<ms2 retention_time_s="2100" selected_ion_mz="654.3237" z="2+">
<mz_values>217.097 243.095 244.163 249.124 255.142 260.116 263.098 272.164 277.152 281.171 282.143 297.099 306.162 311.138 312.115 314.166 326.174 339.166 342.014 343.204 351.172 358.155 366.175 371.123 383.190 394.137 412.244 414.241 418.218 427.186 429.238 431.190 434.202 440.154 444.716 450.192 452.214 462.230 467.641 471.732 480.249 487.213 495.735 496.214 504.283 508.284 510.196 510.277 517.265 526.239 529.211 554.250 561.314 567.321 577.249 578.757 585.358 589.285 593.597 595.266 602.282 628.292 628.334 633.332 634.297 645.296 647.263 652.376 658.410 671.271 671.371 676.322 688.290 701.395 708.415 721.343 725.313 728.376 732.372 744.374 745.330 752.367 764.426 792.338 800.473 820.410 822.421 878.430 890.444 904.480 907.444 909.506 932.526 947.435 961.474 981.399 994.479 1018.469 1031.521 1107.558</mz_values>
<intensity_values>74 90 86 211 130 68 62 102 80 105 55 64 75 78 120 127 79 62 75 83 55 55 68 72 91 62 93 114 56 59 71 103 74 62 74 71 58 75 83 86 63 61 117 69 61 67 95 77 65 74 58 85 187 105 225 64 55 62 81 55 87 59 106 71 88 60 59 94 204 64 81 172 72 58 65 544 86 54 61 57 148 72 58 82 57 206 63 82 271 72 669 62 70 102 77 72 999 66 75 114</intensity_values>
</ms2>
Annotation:
343.204  y3
414.241  y4
561.314  y5
721.343  y6
820.410  y7
907.444  y8
994.479  y9
1107.558  y10
314.166  b3
255.142  y2-NH3
383.190  b4-H2O
947.435  b9-H2O
1018.469  b10-H2O
Top hit: EAISSVC(cam)FAAPR
Confidence in the match: near certain, 99%
Modified residues: carbamidomethylation on C7 | Elemental formula: C56H90N16O18S | Explained intensity: 32% | Bond coverage: 8 of 11 | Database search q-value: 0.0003 | Neutral mass: 1306.633 Da | Order not fixed by the main ion series: E1-A2, A10-R12

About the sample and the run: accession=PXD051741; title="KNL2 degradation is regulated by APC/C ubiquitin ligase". Biological source: Arabidopsis thaliana. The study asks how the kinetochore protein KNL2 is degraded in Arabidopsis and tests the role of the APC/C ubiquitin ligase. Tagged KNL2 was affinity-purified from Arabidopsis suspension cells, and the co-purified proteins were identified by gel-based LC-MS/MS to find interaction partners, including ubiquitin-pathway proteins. Conditions of this sample: extract: IgG bead affinity purification, in-gel tryptic digest. Cleaved with trypsin. MS used: maXis.